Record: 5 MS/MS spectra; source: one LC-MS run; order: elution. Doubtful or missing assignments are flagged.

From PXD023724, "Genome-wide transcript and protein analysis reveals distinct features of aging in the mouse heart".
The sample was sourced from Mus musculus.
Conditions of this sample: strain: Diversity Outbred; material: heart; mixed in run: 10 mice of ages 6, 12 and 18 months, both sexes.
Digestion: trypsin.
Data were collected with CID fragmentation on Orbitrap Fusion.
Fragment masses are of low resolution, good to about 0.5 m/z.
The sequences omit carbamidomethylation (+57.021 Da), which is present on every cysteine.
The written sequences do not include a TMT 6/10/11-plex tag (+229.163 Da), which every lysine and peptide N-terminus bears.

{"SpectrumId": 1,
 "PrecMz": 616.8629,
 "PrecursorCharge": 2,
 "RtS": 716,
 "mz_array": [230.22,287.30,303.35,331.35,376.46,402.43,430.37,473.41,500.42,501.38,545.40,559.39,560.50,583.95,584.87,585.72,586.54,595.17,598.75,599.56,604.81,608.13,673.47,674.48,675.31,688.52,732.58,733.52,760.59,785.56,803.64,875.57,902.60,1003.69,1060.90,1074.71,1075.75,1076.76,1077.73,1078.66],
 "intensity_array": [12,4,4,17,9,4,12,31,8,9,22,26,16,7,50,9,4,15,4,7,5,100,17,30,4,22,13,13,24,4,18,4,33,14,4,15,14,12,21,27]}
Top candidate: QDLSSPK
ID confidence: 50%
Not ruled out: SNELSPK (15%); anything else (35%)
The fragments do not clearly separate these candidates.
What each peak is for the first candidate: 376.46 = y1; 473.41 = y2 or b2; 560.50 = y3; 608.13 = prec-18^2; 673.47 = b4; 760.59 = y5; 875.57 = y6

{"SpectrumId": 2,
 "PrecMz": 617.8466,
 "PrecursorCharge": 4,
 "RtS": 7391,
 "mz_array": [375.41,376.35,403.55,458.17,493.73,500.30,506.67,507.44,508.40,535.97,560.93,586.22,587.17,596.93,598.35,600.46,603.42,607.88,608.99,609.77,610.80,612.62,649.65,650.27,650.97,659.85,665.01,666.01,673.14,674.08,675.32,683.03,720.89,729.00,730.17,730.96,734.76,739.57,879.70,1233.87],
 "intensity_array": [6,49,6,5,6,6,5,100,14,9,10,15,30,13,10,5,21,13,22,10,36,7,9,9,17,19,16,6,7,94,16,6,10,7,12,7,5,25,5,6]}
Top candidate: unidentified

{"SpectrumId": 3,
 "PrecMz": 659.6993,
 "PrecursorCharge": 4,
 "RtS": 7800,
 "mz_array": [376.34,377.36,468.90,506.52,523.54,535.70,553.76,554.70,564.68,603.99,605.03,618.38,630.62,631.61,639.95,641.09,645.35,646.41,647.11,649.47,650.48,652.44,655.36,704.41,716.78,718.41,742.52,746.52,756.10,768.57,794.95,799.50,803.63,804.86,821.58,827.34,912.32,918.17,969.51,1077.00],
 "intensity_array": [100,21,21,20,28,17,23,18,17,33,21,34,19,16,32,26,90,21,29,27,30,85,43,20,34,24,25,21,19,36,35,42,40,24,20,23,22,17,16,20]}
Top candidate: unassigned

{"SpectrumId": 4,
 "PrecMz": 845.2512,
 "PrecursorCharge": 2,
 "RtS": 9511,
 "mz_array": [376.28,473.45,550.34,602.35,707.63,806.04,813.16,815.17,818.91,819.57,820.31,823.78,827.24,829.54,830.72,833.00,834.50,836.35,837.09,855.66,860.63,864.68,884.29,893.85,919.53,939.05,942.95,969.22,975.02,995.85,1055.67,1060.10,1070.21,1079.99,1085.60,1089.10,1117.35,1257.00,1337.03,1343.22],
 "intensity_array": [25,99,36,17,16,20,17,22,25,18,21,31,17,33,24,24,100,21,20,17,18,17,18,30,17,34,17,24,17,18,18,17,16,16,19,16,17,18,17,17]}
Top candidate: none found

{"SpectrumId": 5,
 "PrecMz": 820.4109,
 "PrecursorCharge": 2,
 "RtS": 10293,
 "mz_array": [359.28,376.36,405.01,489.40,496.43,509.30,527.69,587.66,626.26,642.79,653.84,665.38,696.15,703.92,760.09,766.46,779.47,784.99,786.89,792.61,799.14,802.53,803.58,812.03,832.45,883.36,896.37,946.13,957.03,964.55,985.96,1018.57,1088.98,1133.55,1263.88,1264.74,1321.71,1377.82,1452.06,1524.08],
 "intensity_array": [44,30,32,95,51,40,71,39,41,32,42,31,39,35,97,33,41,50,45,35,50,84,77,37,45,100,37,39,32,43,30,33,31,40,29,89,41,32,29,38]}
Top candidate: unknown